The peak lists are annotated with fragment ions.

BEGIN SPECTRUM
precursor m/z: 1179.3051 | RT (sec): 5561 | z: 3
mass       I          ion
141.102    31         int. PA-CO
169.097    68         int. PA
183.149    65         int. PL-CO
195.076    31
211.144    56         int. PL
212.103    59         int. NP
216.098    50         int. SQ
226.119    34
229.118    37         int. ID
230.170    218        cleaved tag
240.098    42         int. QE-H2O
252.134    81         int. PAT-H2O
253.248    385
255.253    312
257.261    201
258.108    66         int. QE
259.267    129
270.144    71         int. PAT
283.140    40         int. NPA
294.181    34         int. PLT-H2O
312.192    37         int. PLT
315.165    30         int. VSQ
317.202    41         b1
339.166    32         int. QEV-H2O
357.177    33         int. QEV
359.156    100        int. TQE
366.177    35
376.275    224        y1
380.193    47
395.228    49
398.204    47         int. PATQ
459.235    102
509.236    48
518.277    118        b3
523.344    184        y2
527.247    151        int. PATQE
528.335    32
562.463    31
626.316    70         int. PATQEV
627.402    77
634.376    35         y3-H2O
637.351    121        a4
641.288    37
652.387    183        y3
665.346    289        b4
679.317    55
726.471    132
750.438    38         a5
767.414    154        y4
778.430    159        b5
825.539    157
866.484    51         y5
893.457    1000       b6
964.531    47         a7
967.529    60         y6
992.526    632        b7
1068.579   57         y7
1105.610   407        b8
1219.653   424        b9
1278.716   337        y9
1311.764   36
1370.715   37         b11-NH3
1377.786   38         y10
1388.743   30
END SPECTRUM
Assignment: (tmt)-SSNFIDVINPATQEVVSQVPLTTVDEFK(tmt) 99%
Elemental formula: C153[13C]8H257N35[15N]2O51; Precursor mass error: +2.0 ppm; Intensity explained: 76%; Source protein: methylmalonate-semialdehyde dehydrogenase (CoA acylating) (KIW84_072668, A0A9D4VLW2); Position in protein: 88-115; Taxon: Pisum sativum; Observed mass: 3534.893 Da
Probable co-eluting peptide: (tmt)-GQLVVVPQNFVVAEQAGEEEGLEYVVFK(tmt), charge 3, m/z 1179.31; its peaks: b3 = 528.335, b4 = 627.402, b5 = 726.471, b6 = 825.539, b10 = 1311.764

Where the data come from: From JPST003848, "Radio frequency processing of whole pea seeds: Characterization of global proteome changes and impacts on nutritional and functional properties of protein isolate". The biological source of the sample is Lathyrus oleraceus subsp. oleraceus. Sample conditions: material: seed protein isolate. Digestion: trypsin. Analysis was carried out on Q Exactive.